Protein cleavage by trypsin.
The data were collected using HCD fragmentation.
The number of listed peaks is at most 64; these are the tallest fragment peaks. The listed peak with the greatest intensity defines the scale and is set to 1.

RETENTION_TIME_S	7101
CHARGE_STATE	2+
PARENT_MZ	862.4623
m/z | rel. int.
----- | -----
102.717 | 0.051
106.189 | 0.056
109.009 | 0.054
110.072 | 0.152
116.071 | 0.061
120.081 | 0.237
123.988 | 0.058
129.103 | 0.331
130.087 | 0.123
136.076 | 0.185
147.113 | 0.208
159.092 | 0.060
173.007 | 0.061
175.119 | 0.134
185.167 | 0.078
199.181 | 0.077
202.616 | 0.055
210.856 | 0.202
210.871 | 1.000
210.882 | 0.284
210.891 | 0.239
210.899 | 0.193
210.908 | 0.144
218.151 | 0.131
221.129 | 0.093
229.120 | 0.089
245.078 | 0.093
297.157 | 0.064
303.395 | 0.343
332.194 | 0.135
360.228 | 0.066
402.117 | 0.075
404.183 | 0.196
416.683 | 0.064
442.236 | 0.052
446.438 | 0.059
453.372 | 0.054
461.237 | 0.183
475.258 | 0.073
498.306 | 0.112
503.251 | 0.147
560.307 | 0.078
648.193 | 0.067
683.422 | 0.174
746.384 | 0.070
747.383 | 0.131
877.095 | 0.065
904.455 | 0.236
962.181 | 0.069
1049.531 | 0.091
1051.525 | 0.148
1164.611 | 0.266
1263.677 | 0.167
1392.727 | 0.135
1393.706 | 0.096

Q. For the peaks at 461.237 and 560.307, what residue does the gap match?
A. The residue matching the gap of 99.070 is valine (V), residue mass 99.068.

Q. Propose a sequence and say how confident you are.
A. IRLDYQDFLVENAK
Probability correct: 99%

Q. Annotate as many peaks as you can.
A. 129.103 y(1)-H2O, 1164.611 b(9), 120.081 immonium F, 904.455 b(7), 147.113 y(1), 136.076 immonium Y, 461.237 y(4), 1263.677 b(10), 1051.525 b(8), 1392.727 b(11), 332.194 y(3), 218.151 y(2), 130.087 y(1)-NH3, 498.306 b(4), 560.307 y(5), 475.258 int DFLV, 360.228 int FLV

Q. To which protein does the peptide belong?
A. Aspartyl-tRNA synthetase, mitochondrial, isoform D (AspRS-m, M9PDL2), residues 862 to 875.

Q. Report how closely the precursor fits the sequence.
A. The calculated m/z equals 862.4543; accordingly, the error equals +9.3 ppm.